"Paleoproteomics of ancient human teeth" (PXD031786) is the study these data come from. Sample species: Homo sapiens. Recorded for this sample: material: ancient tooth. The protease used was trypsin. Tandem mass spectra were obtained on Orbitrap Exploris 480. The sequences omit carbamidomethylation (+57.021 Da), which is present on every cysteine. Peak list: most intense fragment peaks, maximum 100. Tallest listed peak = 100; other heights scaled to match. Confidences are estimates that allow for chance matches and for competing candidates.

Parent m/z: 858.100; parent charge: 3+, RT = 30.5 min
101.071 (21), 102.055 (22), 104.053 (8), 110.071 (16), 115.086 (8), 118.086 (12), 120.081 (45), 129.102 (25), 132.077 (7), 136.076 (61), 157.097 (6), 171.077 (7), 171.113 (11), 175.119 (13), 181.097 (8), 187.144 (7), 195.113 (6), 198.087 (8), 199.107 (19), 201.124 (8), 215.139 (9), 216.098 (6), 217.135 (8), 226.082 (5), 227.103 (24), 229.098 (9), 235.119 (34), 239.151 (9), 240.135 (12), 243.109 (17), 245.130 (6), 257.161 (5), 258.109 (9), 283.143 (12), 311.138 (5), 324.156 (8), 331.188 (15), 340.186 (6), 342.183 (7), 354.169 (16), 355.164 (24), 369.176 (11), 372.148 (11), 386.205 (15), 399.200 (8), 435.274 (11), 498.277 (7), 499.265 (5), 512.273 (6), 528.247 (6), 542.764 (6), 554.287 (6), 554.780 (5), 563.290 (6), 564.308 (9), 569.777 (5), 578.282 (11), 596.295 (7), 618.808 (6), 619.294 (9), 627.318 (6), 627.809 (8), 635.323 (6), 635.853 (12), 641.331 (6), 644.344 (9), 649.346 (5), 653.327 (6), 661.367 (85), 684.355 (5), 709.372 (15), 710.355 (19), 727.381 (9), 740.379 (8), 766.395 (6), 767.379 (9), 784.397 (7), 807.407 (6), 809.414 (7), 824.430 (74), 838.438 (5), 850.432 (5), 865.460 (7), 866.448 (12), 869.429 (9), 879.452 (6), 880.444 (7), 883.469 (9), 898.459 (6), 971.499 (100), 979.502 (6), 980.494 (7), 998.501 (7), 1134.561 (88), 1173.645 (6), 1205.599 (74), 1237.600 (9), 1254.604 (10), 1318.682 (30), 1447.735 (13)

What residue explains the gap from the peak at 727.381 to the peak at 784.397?
With a residue mass of 57.021, glycine (G) matches the gap of 57.016.

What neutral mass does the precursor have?
Applying (m/z − 1.00728) × 3 yields 2571.278 Da.

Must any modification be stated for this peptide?
No reportable modification.

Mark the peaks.
175.119 y1 +R; 435.274 y3 +LF; 564.308 y4 +E; 661.367 y5 +P; 331.188 y5^2+; 824.430 y6 +Y; 971.499 y7 +F; 1134.561 y8 +Y; 1205.599 y9 +A; 1318.682 y10 +L; 1447.735 y11 +E; 257.161 b2 +QK; 386.205 b3 +E; 727.381 b6 +PMI; 784.397 b7 +G; 883.469 b8 +V; 499.265 b9^2+ +N; 563.290 b10^2+ +Q; 1254.604 b11 +E; 627.809 b11^2+; 684.355 b12^2+ +L; 644.344 y5-17; 807.407 y6-17; 239.151 b2-18; 240.135 b2-17; 120.081 b2-18^2+; 369.176 b3-17; 596.295 b5-18; 709.372 b6-18; 710.355 b6-17; 766.395 b7-18; 767.379 b7-17; 865.460 b8-18; 866.448 b8-17; 979.502 b9-18; 980.494 b9-17; 554.287 b10-18^2+; 554.780 b10-17^2+; 1237.600 b11-17; 618.808 b11-18^2+; 619.294 b11-17^2+; 101.071 a1; 129.102 int GV-28; 157.097 int GV; 171.113 int IG; 199.107 int EP-28; 227.103 int EP; 243.109 int NQ; 245.130 int MI; 258.109 int QE; 283.143 int YF-28; 311.138 int YF; 340.186 int PEL; 342.183 int PMI; 399.200 int GVNQ; 498.277 int PMIGV; 102.055 imm(E); 104.053 imm(M); 136.076 imm(Y)

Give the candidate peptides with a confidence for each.
QKEPMIGVNQELAYFYPELFR - confident

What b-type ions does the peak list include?
b2, b3, b6, b7, b8, b9, b10, b11 and b12.

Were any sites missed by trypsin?
1, C-terminal to K2.